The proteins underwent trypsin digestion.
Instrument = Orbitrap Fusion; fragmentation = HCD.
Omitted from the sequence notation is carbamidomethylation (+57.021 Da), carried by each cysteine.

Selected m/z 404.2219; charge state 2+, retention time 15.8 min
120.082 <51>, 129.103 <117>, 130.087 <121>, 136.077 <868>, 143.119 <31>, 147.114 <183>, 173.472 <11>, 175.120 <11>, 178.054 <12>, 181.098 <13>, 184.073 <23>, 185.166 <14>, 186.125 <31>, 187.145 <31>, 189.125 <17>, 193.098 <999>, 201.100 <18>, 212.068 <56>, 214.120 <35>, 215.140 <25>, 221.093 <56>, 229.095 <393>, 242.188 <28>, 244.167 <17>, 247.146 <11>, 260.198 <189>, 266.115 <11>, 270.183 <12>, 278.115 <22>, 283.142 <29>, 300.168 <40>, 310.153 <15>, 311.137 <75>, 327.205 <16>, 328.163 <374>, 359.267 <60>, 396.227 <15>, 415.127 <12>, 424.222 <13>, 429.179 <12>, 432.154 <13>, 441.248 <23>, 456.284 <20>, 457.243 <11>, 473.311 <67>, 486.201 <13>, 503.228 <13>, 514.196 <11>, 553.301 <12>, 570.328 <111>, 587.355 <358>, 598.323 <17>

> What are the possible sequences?
GYNNVLK, secure, 99%

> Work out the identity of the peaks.
193.098 a_2
136.077 imm Y
229.095 int(NN)
328.163 int(NNV)
587.355 y_5
260.198 y_2
147.114 y_1
130.087 y_1-17
129.103 y_1-18
570.328 y_5-17
473.311 y_4
359.267 y_3
221.093 b_2
214.120 int(NV)
186.125 int(NV-28)
242.188 y_2-18
441.248 int(NNVL)
278.115 int(YN)
456.284 y_4-17
201.100 int(NN-28)
327.205 int(NVL)
432.154 b_4-17

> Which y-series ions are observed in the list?
y1, y2, y3, y4 and y5.

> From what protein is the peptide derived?
TldD protein, part of proposed TldE/TldD proteolytic complex (KsCSTR_43030, Q1PX64, Kuenenia stuttgartiensis), residues 189 to 195.